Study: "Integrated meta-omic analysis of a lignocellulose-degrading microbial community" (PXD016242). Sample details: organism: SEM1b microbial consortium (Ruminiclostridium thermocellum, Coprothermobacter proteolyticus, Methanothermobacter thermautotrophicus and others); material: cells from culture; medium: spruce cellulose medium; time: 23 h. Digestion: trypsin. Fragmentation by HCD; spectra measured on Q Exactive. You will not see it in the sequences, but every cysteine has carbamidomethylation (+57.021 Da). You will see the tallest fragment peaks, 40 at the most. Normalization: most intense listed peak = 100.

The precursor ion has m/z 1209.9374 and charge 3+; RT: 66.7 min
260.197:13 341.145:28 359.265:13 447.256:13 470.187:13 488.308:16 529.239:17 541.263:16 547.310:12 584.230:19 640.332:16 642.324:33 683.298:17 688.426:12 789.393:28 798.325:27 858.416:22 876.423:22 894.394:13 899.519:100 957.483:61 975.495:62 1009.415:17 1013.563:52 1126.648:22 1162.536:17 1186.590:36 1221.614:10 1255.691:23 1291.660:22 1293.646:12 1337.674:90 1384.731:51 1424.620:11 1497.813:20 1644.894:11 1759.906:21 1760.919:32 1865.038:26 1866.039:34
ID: LYDHLFSVPNPGADENVDFIEQ[+0.9840]LNPNSLEVLK 99%
Molecular formula: C164H247N39O54
Calculated monoisotopic mass: 3626.7781 Da
Precursor error: +3.4 ppm
Intensity explained: 71%
Cleavages seen: 18 of 31
From protein: Glutamine--tRNA ligase (glnS, A3DDX2)
Organism: Acetivibrio thermocellus
Order taken from the database: L1-H4, P9-N10, P11-V17, P25-N26, S27-L28, L31-K32
Fragment annotation:
260.20	y2
341.15	PGAD internal
359.27	y3
470.19	PGADE internal
488.31	y4
529.24	b4
541.26	PNSLE internal
584.23	PGADEN internal
640.33	PNSLEV internal
642.32	b5
688.43	y6
789.39	b6
858.42	b7-H2O
876.42	b7
899.52	y8
957.48	b8-H2O
975.50	b8
1013.56	y9
1126.65	y10
1186.59	b10
1221.61	y22(2+)
1255.69	y11
1384.73	y12
1497.81	y13
1644.89	y14
1759.91	y15
1760.92	y15 iso1